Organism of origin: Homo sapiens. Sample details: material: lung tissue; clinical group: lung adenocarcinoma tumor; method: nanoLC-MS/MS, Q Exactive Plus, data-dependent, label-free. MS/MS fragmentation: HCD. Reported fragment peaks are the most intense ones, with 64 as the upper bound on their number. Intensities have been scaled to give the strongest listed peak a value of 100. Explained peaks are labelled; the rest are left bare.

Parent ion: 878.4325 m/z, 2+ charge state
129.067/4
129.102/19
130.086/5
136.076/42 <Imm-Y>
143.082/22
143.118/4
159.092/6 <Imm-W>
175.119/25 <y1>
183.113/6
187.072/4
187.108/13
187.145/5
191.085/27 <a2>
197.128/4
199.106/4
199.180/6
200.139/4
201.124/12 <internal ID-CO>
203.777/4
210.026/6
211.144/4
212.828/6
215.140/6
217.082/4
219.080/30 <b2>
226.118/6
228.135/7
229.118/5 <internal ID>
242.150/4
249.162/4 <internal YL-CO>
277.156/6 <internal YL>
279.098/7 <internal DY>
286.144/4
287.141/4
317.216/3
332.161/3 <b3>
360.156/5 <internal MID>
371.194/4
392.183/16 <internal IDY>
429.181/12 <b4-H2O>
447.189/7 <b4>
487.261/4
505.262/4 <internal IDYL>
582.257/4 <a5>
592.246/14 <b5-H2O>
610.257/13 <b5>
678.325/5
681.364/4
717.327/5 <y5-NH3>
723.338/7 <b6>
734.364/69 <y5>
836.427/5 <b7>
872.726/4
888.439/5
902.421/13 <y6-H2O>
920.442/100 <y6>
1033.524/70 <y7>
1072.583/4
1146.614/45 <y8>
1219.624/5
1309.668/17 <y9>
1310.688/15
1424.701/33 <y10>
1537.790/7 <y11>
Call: SMIDYLIWPWFER
Confidence: high, 95%
Mods: none
Precursor error: +0.8 ppm
Share of listed intensity explained: 75%
Observed mass: 1754.850 Da
Residues whose order the peaks leave open: S1-M2, P9-E12